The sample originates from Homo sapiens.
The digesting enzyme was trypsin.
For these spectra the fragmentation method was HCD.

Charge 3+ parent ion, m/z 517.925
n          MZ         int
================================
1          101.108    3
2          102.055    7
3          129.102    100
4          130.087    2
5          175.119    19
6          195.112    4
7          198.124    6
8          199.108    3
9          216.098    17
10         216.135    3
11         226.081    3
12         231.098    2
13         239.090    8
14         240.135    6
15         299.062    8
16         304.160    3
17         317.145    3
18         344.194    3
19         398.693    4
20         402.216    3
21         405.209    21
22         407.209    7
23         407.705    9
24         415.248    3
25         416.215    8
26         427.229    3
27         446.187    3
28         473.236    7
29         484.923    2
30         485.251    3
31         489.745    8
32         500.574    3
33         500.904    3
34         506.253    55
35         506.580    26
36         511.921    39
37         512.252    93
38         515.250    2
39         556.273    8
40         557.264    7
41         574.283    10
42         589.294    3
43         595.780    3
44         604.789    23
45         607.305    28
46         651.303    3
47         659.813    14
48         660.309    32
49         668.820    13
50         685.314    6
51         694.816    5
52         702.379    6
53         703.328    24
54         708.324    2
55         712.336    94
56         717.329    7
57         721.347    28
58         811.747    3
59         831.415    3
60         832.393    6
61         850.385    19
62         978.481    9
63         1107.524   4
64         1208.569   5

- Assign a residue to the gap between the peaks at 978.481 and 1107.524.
  For a gap of 129.043, the match is glutamate (E), with residue mass 129.043.

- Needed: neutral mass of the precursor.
  By the relation M = (m/z − 1.00728) × 3, M is 1550.753 Da.

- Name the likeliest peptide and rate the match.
  KSQTEKENTTTER - confident, 99%

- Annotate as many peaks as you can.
  101.11 (a1) | 102.06 (immonium E) | 175.12 (y1) | 198.12 (b2-H2O) | 199.11 (b2-NH3) | 216.10 (int SQ) | 216.14 (b2) | 231.10 (int TE) | 304.16 (y2) | 317.15 (int SQT) | 344.19 (b3) | 405.21 (y3) | 407.21 (b7-H2O++) | 407.71 (b7-NH3++) | 416.22 (b7++) | 427.23 (b4-H2O) | 446.19 (int SQTE) | 473.24 (b8++) | 489.75 (y8++) | 506.25 (y4) | 511.92 (precursor-H2O+++) | 512.25 (precursor-NH3+++) | 515.25 (b9-NH3++) | 556.27 (b5-H2O) | 557.26 (b5-NH3) | 574.28 (b5) | 589.29 (y5-H2O) | 595.78 (y10-H2O++) | 604.79 (y10++) | 607.31 (y5) | 659.81 (y11-H2O++) | 660.31 (y11-NH3++) | 668.82 (y11++) | 702.38 (b6) | 703.33 (y6-H2O) | 712.34 (y12++) | 721.35 (y6) | 831.42 (b7) | 832.39 (y7-H2O) | 850.39 (y7) | 978.48 (y8) | 1107.52 (y9) | 1208.57 (y10)

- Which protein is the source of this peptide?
  Histone-lysine N-methyltransferase SETD2 (SETD2, Q9BYW2), residues 2028 to 2040.

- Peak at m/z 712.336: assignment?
  The signal at m/z 712.336 corresponds to y12++, namely the last 12 residues (SQTEKENTTTER), charge 2+.

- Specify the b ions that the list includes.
  b2, b3, b5, b6, b7 and b8.